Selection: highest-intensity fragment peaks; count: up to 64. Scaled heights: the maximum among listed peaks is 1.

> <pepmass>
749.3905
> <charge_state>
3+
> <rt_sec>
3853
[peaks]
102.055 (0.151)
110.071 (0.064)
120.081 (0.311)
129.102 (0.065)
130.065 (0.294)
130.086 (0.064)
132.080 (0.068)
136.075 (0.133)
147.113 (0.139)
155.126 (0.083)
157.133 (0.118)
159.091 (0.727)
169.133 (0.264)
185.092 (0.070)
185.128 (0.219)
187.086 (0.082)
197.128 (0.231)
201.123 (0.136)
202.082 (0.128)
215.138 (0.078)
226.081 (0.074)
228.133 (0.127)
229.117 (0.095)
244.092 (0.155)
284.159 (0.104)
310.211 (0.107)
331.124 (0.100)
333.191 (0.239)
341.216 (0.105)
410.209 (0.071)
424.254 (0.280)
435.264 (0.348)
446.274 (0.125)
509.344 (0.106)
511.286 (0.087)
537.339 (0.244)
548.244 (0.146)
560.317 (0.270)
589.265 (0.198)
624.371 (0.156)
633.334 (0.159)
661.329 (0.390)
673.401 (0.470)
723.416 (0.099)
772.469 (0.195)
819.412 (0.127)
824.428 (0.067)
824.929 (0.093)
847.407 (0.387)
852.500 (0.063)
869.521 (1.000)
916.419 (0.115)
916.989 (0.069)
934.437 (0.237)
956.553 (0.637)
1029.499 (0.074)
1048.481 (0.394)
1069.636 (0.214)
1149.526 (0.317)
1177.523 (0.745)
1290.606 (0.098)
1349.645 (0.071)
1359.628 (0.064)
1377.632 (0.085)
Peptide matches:
#1 FDREIWSNELSPVLNLWK: 99%
PTMs: none
Source protein: Cytoplasmic dynein 2 heavy chain 1 (DYNC2H1, Q8NCM8)
Position in protein: 4031-4048
Order not fixed by the main ion series: F1-E4
Marked peaks: 147.113 (y1); 333.191 (y2); 446.274 (y3); 560.317 (y4); 673.401 (y5); 772.469 (y6); 869.521 (y7); 435.264 (y7(2+)); 956.553 (y8); 1069.636 (y9); 548.244 (b4); 661.329 (b5); 847.407 (b6); 934.437 (b7); 1048.481 (b8); 1177.523 (b9); 589.265 (b9(2+)); 1290.606 (b10); 1377.632 (b11); 129.102 (y1-H2O); 130.086 (y1-NH3); 852.500 (y7-NH3); 916.419 (b7-H2O); 1359.628 (b11-H2O); 633.334 (a5); 819.412 (a6); 1149.526 (a9); 1349.645 (a11); 169.133 (int(PV-CO)); 185.092 (int(SP)); 197.128 (int(PV)); 201.123 (int(LS)); 202.082 (int(SN)); 226.081 (int(NE-H2O)); 228.133 (int(LN)); 244.092 (int(NE)); 284.159 (int(SPV)); 310.211 (int(PVL)); 331.124 (int(SNE)); 341.216 (int(LNL)); 424.254 (int(PVLN)); 537.339 (int(PVLNL)); 723.416 (int(PVLNLW)); 102.055 (imm. E); 120.081 (imm. F); 159.091 (imm. W)

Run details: Organism: Homo sapiens. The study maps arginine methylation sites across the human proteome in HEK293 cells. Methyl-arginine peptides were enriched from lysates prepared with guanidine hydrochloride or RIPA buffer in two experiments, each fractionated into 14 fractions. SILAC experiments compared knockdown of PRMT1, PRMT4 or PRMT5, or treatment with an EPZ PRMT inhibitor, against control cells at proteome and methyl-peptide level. Recorded for this sample: strain: HEK293; material: cells; extract: total proteome; method: SILAC labelling; fraction: 07. The peptides result from digestion with trypsin. Fragmentation mode: HCD.